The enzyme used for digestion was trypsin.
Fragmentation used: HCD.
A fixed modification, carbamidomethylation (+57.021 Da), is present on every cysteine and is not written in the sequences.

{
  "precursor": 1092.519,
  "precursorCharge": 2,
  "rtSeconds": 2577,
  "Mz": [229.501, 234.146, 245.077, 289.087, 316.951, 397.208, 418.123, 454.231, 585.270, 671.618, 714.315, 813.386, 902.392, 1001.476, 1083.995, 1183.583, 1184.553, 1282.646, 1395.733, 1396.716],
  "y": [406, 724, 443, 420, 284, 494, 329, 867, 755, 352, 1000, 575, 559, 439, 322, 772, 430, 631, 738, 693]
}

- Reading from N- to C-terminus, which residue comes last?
  It is lysine (K).

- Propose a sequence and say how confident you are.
  [Acetyl]-MDEENKLVEQLVEMGYSK (99%)

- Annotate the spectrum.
  y(2) +SK: 234.15
y(3) +Y: 397.21
y(4) +G: 454.23
y(5) +M: 585.27
y(6) +E: 714.32
y(7) +V: 813.39
y(10) +EQL: 1183.58
y(11) +V: 1282.65
y(12) +L: 1395.73
b(2) +[Acetyl]-MD: 289.09
b(3) +E: 418.12
b(7): 902.39
b(8) +V: 1001.48
parent-NH3++: 1084.00
DE internal: 245.08

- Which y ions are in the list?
  y2, y3, y4, y5, y6, y7, y10, y11 and y12.

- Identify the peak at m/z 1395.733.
  Peak m/z 1395.733 -> y(12): the last 12 residues (LVEQLVEMGYSK), charge 1+.

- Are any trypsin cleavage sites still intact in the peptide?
  1, on the C-terminal side of K6.

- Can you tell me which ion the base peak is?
  What appears at m/z 714.315 is y(6), namely the last 6 residues (EMGYSK), charge 1+.